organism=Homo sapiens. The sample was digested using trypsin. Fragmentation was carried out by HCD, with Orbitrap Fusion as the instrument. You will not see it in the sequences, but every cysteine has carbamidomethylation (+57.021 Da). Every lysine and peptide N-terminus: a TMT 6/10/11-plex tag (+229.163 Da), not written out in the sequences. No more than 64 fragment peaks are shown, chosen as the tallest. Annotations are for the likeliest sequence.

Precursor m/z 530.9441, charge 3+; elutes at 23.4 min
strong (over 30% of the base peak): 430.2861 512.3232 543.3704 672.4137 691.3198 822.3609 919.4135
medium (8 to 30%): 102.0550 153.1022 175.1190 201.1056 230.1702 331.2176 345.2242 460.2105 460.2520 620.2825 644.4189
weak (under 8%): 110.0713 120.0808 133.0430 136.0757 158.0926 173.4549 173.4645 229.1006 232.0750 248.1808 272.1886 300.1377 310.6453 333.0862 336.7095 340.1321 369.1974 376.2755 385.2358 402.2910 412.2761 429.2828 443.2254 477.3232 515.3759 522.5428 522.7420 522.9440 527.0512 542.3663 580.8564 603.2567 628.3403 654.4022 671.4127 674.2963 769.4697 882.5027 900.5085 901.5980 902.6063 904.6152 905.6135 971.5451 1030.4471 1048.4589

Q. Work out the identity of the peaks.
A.
175.1190: y1
345.2242: y3
460.2520: y4
620.2825: y5
310.6453: y5 2+
691.3198: y6
822.3609: y7
919.4135: y8
460.2105: y8 2+
1048.4589: y9
331.2176: b1
430.2861: b2
543.3704: b3
672.4137: b4
769.4697: b5
900.5085: b6
971.5451: b7
158.0926: y1-NH3
443.2254: y4-NH3
603.2567: y5-NH3
674.2963: y6-NH3
1030.4471: y9-H2O
412.2761: b2-H2O
654.4022: b4-H2O
882.5027: b6-H2O
402.2910: a2
515.3759: a3
644.4189: a4
201.1056: internal-PM-CO
229.1006: internal-PM
232.0750: internal-AC
300.1377: internal-PMA
333.0862: internal-CDG
102.0550: immonium E
133.0430: immonium C(cam)
230.1702: whole tag

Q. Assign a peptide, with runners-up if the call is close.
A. TVIEPMACDGLR
Reliability: 99%

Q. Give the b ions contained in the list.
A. b1, b2, b3, b4, b5, b6 and b7.